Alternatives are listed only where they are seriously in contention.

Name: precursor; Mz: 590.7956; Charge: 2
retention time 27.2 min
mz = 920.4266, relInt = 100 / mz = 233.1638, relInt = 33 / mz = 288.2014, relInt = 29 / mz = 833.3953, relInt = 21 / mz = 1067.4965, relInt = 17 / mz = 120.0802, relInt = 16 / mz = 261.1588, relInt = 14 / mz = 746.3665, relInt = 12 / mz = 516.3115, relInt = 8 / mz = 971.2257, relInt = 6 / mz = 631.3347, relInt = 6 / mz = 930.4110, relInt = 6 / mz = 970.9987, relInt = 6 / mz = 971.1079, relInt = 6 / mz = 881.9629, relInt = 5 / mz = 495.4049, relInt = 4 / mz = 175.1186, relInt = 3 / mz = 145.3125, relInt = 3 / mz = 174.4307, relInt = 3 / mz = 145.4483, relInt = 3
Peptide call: LFSSDDLDLR
Estimated probability: 99%
Could also be: -
Mods: none
Calculated monoisotopic mass: 1179.5772 Da
Precursor mass error: -0.4 ppm
Intensity explained: 86%
Backbone bonds with an ion: 8 of 9
Species: Spironucleus salmonicida
Measured neutral mass: 1179.577 Da
Residues the ladder does not order: L7-D8
Peak assignments:
mz,ion
120.08,F immonium
175.12,y1
233.16,a2
261.16,b2
288.20,y2
516.31,y4
631.33,y5
746.37,y6
833.40,y7
920.43,y8
1067.50,y9

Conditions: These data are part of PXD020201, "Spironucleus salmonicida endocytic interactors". Sample origin: Spironucleus salmonicida. The sample was digested using trypsin. Acquisition instrument: Orbitrap Fusion Lumos.